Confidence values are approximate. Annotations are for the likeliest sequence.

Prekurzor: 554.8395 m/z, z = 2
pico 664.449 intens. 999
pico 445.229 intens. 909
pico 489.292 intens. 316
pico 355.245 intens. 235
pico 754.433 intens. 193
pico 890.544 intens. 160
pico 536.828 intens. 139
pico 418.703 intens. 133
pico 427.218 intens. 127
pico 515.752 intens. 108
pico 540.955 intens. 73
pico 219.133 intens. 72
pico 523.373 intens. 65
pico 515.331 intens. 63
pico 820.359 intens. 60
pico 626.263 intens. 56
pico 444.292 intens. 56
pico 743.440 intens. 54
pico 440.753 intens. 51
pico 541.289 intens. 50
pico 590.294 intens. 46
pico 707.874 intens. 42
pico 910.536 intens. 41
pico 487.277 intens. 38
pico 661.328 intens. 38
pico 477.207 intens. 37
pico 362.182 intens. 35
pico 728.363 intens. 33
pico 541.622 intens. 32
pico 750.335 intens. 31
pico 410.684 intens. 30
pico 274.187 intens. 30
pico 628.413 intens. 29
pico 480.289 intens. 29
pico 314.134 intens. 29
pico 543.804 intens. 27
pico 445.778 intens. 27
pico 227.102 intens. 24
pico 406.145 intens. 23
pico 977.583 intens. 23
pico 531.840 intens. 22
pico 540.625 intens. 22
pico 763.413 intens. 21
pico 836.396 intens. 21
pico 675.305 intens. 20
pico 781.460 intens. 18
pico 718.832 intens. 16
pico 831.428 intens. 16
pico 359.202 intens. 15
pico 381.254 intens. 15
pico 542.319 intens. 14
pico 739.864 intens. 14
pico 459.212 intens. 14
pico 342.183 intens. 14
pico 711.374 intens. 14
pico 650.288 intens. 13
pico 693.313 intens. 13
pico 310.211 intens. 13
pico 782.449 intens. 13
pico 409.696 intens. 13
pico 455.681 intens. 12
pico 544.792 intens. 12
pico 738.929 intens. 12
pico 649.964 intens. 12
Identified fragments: y2 = 219.133 | y4 = 445.229 | y7 = 754.433 | y8 = 910.536 | b3 = 355.245 | b6 = 664.449 | b7++ = 381.254 | b8 = 890.544 | b8++ = 445.778 | b9 = 977.583 | b9++ = 489.292 | y4-H2O = 427.218 | b9-H2O++ = 480.289 | int(PE) = 227.102 | int(PVL) = 310.211 | int(PES) = 314.134
Top hit: VVRPVLPESL
Match confidence: almost certain, 99%
Modified residues: none
Molecular formula: C51H89N13O14
Mass error: -0.7 ppm
Intensity explained: 65%
Backbone bonds with an ion: 6 of 9
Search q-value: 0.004

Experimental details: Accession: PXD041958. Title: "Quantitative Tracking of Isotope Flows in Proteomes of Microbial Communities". Experimental condition: organism: acid mine drainage microbial community; material: biofilm; time: time point 0; setting: laboratory bioreactor, 40 °C, aerobic. Proteins were digested with trypsin. MS/MS on LTQ Orbitrap Velos, fragmentation by CID.